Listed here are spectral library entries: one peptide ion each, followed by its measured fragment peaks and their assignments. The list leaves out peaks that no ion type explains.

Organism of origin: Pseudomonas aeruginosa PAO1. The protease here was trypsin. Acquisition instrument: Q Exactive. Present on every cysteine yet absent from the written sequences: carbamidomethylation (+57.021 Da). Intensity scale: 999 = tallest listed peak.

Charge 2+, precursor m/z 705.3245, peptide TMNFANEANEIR
175.1190|374 y1
205.1002|762 a2
215.1387|205 int EI-CO
233.0952|525 b2
234.1228|400 int NF-CO
243.1330|366 int EI
244.0923|93 int NE
246.0903|123 int MN
262.1186|195 int NF
288.2024|327 y2
333.1538|54 int NFA
347.1372|305 b3
531.2888|140 y4
602.3254|494 y5
731.3683|230 y6
828.3890|57 y7-NH3
845.4109|842 y7
899.4232|93 y8-NH3
916.4471|999 y8
1063.5120|478 y9
1160.5414|140 y10-NH3
1177.5573|673 y10
Reliability: 99%

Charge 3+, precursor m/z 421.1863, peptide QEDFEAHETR
158.0924|129 y1-NH3
175.1185|999 y1
271.6367|469 y4++
276.1657|435 y2
307.1563|394 y5++
355.1250|114 b3-H2O
362.6722|361 y6-H2O++
405.2067|518 y3
415.1855|116 p-H2O+++
415.5157|135 p-H2O+++ 13C
445.2108|97 y7++
502.1947|102 b4-H2O
542.2673|575 y4
613.3035|479 y5
742.3458|133 y6
Reliability: 99%

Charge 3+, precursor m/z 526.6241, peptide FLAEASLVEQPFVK
173.0919|102 int AE-CO
185.1278|80 int LA
201.0866|240 int AE
201.1229|151 int SL
217.1330|268 int PF-CO
229.1175|91 int VE
233.1643|362 a2
240.0975|157 int EQ-H2O
245.1279|465 int PF
246.1803|253 y2
258.1078|131 int EQ
261.1591|227 b2
272.1236|170 int AEA
314.1700|77 int LAE
332.1967|123 b3
344.1962|255 int PFV
393.2489|123 y3
490.3023|999 y4
601.3369|238 y5-NH3
618.3588|85 y5
729.3908|150 y6-H2O
747.4011|505 y6
846.4711|255 y7
Reliability: 99%

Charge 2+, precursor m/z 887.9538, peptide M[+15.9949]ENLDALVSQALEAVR
175.1186|310 y1
213.0864|66 b2-CH4SO
259.0751|108 b2-H2O
277.0852|320 b2
300.1532|71 int LDA
345.2234|129 y3
391.1278|509 b3
504.2122|159 b4
658.3845|119 y6
873.4704|999 y8
972.5447|765 y9
1085.6309|521 y10
1156.6691|439 y11
1271.6870|648 y12
1384.7876|317 y13
1498.8319|108 y14
1499.8235|149 y14 13C
Reliability: 99%

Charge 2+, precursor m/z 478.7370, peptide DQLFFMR
175.1185|502 y1
226.0806|80 b2-H2O
227.0651|167 b2-NH3
233.1646|87 int LF-CO
244.0921|874 b2
261.1615|87 int LF
289.1301|177 y2-NH3
306.1568|121 y2
453.2254|439 y3
600.2953|999 y4
713.3793|745 y5
Reliability: 99%